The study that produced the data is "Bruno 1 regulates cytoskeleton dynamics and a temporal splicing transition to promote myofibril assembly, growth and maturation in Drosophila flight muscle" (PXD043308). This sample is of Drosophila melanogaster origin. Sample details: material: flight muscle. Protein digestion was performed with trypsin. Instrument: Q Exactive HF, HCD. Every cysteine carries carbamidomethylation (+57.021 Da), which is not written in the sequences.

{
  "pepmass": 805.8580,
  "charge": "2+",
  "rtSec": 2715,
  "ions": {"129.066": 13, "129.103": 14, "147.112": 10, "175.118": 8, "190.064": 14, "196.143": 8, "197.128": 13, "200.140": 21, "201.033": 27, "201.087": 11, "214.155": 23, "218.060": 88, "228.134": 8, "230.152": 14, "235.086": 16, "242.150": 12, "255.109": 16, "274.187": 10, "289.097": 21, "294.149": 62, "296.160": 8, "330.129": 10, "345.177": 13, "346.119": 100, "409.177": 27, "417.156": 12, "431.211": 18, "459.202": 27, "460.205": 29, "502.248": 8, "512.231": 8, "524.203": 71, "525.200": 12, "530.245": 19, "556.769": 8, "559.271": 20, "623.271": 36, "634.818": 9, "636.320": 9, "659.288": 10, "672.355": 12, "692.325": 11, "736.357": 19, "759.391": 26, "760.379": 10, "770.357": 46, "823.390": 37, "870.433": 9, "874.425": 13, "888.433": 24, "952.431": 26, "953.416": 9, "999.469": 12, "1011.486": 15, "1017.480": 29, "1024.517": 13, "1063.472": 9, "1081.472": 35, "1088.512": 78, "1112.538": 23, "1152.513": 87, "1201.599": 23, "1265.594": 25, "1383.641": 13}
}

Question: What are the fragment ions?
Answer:
129.103 y1-H2O
147.112 y1
190.064 a2
201.087 int AE
214.155 int QI-CO
218.060 b2
230.152 y2-CH4SO
242.150 int QI
289.097 int CQ
294.149 y2
330.129 int AEE
345.177 y3-CH4SO
346.119 b3
409.177 y3
431.211 a4
459.202 b4
460.205 y4-CH4SO
502.248 a5
512.231 b5-H2O
524.203 y4
530.245 b5
559.271 y5-CH4SO
623.271 y5
659.288 b6
672.355 y6-CH4SO
736.357 y6
759.391 y7-CH4SO
823.390 y7
888.433 y8-CH4SO
952.431 y8
1017.480 y9-CH4SO
1063.472 y9-H2O
1081.472 y9
1088.512 y10-CH4SO
1152.513 y10
1201.599 y11-CH4SO
1265.594 y11

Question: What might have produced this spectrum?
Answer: GCQIAEESLVDDM(+15.99)K
How sure: 99%

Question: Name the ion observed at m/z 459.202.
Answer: It is b4 at m/z 459.202: the first 4 residues (GCQI), charge 1+.

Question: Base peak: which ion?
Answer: At m/z 346.119 the ion is b3, which denotes the first 3 residues (GCQ), charge 1+.

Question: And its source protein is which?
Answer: Glutamate dehydrogenase, mitochondrial (Gdh, P54385), residues 68 to 81.

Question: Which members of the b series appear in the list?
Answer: b2, b3, b4, b5 and b6.